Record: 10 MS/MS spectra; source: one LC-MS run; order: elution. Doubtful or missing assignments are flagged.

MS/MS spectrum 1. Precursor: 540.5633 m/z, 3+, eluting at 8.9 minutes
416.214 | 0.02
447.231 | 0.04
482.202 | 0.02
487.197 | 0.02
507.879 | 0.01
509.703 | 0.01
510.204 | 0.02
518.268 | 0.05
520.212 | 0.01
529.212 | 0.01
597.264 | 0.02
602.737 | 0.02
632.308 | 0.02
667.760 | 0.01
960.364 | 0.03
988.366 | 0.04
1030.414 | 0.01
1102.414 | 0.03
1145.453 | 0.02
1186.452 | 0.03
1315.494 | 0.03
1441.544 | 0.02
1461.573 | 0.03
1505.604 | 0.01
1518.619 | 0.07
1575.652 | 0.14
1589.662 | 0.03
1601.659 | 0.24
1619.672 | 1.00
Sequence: TGKEADGYQNAGASGR with a potassium ion in place of a proton (+37.956 Da); the site is not settled, probability 0.40
Matched peaks:
- 416.214: b4
- 447.231: y5
- 518.268: y6
- 602.737: y12 2+
- 632.308: y7
- 988.366: b9
- 1102.414: b10
- 1186.452: y12-H2O
- 1315.494: y13-H2O
- 1518.619: y15
- 1619.672: prec

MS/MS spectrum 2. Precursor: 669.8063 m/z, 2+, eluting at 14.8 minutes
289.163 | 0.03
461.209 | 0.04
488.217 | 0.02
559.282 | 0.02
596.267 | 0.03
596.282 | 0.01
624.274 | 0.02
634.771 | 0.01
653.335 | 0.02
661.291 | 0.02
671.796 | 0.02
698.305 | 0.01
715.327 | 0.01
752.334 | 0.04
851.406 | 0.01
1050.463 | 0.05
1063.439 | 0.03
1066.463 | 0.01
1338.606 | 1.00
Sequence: FKD[Dehydrated]DVQYGDNR, probability 0.45 or FKDD[Dehydrated]VQYGDNR, probability 0.45
Matched peaks (first sequence):
- 289.163: y2
- 461.209: y4
- 488.217: b4
- 596.267: y10 2+
- 624.274: y5
- 661.291: prec-NH3 2+
- 698.305: b6-NH3
- 715.327: b6
- 752.334: y6
- 851.406: y7
- 1050.463: b9
- 1063.439: y9
- 1338.606: prec

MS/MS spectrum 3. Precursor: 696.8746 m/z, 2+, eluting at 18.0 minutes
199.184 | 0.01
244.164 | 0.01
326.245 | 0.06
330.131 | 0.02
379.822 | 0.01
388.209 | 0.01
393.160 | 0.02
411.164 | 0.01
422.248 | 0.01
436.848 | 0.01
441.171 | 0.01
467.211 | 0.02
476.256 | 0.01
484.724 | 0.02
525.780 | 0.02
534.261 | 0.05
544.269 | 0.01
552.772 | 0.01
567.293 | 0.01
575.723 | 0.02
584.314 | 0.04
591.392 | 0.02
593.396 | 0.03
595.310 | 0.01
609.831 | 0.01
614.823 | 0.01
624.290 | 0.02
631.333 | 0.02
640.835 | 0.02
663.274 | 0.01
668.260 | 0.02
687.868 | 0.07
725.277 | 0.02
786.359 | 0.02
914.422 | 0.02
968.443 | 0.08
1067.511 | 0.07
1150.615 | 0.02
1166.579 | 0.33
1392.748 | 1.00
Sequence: IIVVGHTDT[Dehydrated]SGSPK, probability 0.10 or IIVVGHT[Dehydrated]DTSGSPK, probability 0.10 or IIVVGHTD[Dehydrated]TSGSPK, probability 0.05 or IIVVGHTDTS[Dehydrated]GSPK, probability 0.05
Matched peaks (first sequence):
- 199.184: a2
- 244.164: y2
- 326.245: b3
- 411.164: internal-GHTD
- 484.724: y10 2+
- 534.261: y11 2+
- 614.823: b13-H2O 2+
- 631.333: y13-H2O 2+
- 687.868: prec-H2O 2+
- 968.443: y10
- 1067.511: y11
- 1166.579: y12
- 1392.748: prec

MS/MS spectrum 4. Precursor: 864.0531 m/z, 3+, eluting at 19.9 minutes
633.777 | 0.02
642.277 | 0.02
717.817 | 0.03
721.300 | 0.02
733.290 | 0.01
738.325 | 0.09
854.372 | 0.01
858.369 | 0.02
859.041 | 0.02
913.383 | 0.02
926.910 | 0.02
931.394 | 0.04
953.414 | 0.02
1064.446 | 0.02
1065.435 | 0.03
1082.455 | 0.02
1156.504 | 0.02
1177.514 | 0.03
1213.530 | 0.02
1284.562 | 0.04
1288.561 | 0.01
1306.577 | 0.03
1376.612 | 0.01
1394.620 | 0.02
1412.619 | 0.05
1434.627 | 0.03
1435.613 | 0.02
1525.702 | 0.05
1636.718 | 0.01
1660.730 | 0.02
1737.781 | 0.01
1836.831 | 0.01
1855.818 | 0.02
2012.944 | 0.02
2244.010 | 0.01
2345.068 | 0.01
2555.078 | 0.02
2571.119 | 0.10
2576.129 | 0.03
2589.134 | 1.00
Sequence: none found

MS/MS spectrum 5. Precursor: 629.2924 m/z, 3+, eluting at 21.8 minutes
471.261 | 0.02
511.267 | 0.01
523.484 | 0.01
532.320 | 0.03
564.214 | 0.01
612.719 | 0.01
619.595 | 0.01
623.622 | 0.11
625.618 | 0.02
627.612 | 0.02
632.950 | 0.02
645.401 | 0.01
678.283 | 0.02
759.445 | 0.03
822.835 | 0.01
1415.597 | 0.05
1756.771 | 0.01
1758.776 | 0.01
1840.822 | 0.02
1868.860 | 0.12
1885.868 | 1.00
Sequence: KLNDPSGDFDNLGATKR and a calcium ion in place of two protons (+37.947 Da), position not fixed by the fragments, probability 0.40
Matched peaks:
- 471.261: b4
- 511.267: y9 2+
- 532.320: y5
- 564.214: b10 2+
- 612.719: b11-NH3 2+
- 623.622: prec-NH3 3+
- 645.401: y6
- 759.445: y7
- 822.835: y15 2+
- 1415.597: y13
- 1885.868: prec

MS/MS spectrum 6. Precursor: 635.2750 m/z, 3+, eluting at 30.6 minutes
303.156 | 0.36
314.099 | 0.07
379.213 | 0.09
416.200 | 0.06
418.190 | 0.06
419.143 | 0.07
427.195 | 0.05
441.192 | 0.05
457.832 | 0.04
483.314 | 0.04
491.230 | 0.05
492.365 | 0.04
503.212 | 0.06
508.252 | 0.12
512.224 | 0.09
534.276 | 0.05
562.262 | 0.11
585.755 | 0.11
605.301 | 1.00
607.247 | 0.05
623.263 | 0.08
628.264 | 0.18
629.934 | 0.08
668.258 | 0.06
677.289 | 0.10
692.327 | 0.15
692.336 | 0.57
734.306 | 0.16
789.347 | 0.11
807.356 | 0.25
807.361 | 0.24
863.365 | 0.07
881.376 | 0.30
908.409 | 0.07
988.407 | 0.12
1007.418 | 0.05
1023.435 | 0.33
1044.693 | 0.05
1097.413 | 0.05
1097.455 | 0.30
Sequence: GKNDFDGFN[Deamidated]TDSPEFGR, probability 0.99
Matched peaks:
- 303.156: y5 2+
- 379.213: y3
- 419.143: internal-N[Deamidated]TDS
- 441.192: b8 2+
- 491.230: y4-NH3
- 503.212: y9-H2O 2+
- 508.252: y4
- 512.224: y9 2+
- 562.262: b5
- 585.755: y10 2+
- 605.301: y5
- 677.289: b6
- 692.336: y6
- 734.306: b7
- 789.347: y7-H2O
- 807.361: y7
- 863.365: b8-H2O
- 881.376: b8
- 908.409: y8
- 1023.435: y9
- 1097.455: b10

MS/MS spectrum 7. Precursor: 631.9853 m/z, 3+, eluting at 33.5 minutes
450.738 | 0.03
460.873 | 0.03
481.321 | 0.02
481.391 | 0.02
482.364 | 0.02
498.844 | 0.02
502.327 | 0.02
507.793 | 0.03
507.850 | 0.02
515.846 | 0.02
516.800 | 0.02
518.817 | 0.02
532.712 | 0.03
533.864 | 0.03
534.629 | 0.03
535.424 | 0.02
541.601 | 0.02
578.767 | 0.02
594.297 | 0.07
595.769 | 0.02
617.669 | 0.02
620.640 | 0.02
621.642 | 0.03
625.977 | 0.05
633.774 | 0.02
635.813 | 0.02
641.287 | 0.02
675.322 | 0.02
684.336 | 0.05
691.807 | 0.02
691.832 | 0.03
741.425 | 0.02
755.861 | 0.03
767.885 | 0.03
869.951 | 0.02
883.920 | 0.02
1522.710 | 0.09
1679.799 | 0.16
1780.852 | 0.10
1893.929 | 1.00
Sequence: unidentified

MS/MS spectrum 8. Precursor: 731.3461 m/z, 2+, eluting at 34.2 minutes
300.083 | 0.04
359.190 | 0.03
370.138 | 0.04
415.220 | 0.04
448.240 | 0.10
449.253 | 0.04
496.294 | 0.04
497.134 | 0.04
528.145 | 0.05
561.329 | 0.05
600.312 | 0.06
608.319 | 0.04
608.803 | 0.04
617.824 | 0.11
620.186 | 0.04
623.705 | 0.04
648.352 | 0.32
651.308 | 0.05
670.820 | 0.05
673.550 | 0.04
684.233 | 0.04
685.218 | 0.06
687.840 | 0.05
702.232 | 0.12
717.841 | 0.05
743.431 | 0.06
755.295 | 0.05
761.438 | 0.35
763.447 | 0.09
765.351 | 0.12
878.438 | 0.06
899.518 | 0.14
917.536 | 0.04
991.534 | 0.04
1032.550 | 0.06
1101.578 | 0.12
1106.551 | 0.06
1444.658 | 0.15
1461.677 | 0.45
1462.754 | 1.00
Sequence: DMNS[Dehydrated]DGVISLAETK, probability 0.80 or DMNSD[Dehydrated]GVISLAETK, probability 0.05
Matched peaks (first sequence):
- 359.190: y3-H2O
- 415.220: internal-LAET
- 448.240: y4
- 528.145: b5-NH3
- 561.329: y5
- 608.319: y12 2+
- 648.352: y6
- 684.233: b7-NH3
- 743.431: y7-H2O
- 761.438: y7
- 899.518: y9-H2O
- 917.536: y9
- 1032.550: y10
- 1101.578: y11

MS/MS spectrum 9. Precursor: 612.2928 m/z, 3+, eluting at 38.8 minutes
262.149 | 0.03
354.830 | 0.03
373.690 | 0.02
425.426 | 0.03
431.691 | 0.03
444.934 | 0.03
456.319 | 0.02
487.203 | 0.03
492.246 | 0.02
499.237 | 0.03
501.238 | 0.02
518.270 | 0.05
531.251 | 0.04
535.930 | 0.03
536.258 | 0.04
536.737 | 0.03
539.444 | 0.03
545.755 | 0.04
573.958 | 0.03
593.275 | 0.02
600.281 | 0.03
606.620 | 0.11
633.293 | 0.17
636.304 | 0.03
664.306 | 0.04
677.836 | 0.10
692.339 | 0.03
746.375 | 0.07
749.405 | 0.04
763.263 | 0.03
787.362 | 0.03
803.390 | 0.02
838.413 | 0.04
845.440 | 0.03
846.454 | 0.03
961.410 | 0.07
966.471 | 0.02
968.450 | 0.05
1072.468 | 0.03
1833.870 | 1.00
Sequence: no peptide assigned

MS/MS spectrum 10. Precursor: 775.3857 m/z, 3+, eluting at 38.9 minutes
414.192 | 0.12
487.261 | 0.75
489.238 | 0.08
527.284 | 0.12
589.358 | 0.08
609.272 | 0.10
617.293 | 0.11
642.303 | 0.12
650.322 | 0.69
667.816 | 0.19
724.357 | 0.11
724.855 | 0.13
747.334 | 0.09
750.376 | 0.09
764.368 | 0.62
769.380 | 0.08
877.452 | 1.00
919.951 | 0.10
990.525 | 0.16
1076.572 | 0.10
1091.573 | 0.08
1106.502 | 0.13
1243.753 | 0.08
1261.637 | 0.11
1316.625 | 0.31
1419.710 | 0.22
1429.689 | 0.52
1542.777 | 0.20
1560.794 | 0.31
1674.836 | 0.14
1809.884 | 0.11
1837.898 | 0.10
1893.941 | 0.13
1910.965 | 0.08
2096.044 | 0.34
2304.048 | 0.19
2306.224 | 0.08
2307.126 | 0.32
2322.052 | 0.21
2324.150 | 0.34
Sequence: VENALDK[Carbamidomethyl]DYQTILNYGTPGR, probability 0.70
Matched peaks:
- 414.192: b4
- 487.261: y5
- 527.284: b5
- 617.293: b10 2+
- 642.303: b6
- 650.322: y6
- 667.816: b11 2+
- 724.357: b12 2+
- 724.855: b12 2+ iso1
- 747.334: y7-NH3
- 764.368: y7
- 769.380: prec-H2O 3+
- 877.452: y8
- 990.525: y9
- 1091.573: y10
- 1316.625: b11-H2O
- 1429.689: b12-H2O
- 1542.777: b13-H2O
- 1560.794: b13
- 1674.836: b14
- 1837.898: b15
- 1893.941: y16-NH3
- 1910.965: y16
- 2096.044: y18
- 2324.150: prec

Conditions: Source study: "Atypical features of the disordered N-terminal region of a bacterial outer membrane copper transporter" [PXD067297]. The sample was obtained from Caulobacter vibrioides NA1000. Conditions of this sample: strain: NA1000; medium: PYE. The sample was digested using trypsin. Which instrument? timsTOF Pro.